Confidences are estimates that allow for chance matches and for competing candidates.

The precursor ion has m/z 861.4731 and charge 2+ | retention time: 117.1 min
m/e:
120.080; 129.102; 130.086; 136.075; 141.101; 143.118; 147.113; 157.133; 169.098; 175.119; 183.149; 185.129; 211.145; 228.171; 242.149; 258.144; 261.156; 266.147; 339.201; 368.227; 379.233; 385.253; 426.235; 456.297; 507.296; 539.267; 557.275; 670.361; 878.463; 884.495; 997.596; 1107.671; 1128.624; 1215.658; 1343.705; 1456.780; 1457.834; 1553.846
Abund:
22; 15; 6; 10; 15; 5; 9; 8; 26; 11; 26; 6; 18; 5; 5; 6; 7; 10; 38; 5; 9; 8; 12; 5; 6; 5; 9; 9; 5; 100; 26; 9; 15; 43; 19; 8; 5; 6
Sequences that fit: {"PAPLQSMLPSLMAPLR": 0.99}
Modified residues: none
Elemental formula: C77H132N20O20S2
Precursor error: -3.0 ppm
Share of listed intensity explained: 78%
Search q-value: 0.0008
Order taken from the database: P1-A2, P9-M12, P14-L15
Peak labels: 141.101: a2; 169.098: b2; 175.119: y1; 183.149: internal-PL-CO; 211.145: internal-PL; 242.149: internal-LQ; 266.147: b3; 339.201: internal-PLQ; 368.227: y3-NH3; 379.233: b4; 385.253: y3; 426.235: internal-PLQS; 456.297: y4; 507.296: b5; 557.275: internal-PLQSM; 670.361: internal-PLQSML; 884.495: y8; 997.596: y9; 1128.624: y10; 1215.658: y11; 1343.705: y12; 1456.780: y13; 1553.846: y14

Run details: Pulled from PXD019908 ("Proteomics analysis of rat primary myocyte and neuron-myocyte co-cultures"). The sample analysed here came from Rattus norvegicus. The enzyme used for digestion was trypsin. Recorded on Q Exactive.